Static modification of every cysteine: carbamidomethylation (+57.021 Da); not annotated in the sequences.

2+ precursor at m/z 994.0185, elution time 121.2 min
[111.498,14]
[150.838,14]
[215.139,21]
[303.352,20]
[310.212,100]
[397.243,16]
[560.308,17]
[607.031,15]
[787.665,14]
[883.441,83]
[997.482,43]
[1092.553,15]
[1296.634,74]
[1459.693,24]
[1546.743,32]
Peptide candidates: {"LTIISYGELNPVCTAHAK": "90%"}
PTMs: only the fixed ones
Elemental formula: C88H143N23O27S
Precursor error: -1.0 ppm
Bond coverage: 5 of 17
Precursor neutral mass: 1986.022 Da
Order not fixed by the main ion series: L1-T2, I3-S5, G7-L9, P11-K18
Marked peaks: b2 = 215.139; b3-H2O = 310.212; y8 = 883.441; y9 = 997.482; y10-H2O = 1092.553; y12 = 1296.634; y13 = 1459.693

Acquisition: Organism of origin: Nautilia sp. PV-1. Protease for the digest: trypsin. Data acquired on Q Exactive HF.